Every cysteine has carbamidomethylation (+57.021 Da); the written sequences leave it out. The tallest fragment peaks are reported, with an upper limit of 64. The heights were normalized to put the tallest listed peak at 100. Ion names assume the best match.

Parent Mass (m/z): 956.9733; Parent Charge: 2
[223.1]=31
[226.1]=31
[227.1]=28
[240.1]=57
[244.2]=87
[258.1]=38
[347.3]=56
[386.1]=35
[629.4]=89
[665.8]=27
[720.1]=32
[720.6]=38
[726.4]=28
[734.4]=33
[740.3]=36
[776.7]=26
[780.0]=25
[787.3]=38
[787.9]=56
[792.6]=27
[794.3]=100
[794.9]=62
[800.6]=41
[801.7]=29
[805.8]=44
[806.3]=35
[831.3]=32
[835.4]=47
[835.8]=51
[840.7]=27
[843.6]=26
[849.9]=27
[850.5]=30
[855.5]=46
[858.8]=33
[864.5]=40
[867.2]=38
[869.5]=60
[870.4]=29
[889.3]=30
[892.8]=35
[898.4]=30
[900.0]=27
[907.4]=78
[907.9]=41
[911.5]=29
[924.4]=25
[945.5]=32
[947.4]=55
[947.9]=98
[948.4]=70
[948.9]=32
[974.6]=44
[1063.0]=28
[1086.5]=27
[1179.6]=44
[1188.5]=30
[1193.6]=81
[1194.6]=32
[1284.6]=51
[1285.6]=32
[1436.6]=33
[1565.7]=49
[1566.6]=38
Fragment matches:
| m/z | ion |
|---|---|
| 244.2 | y2 |
| 629.4 | y5 |
| 869.5 | y7 |
| 1193.6 | y10 |
| 665.8 | y11(2+) |
| 794.3 | y13(2+) |
| 858.8 | y14(2+) |
| 907.4 | y15(2+) |
| 945.5 | b8 |
| 1284.6 | b11 |
| 226.1 | y2-H2O |
| 849.9 | y14-H2O(2+) |
| 947.9 | prec-H2O(2+) |
| 870.4 | y7 M+1 |
| 1194.6 | y10 M+1 |
| 1285.6 | b11 M+1 |
Candidates, best first: {"VPEPCHPKVPE[Methyl]PCQPK": "45%", "VPE[Methyl]PCHPKVPEPCQPK": "30%"}
Precursor neutral mass: 1911.932 Da

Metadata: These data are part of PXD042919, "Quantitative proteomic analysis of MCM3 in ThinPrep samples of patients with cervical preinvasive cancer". In terms of species, the sample is from Homo sapiens. Sample conditions: material: cervical cytology cells (ThinPrep liquid-based sample); method: Orbitrap Fusion, DDA. Digested with trypsin. Fragment tolerance: 0.5 m/z.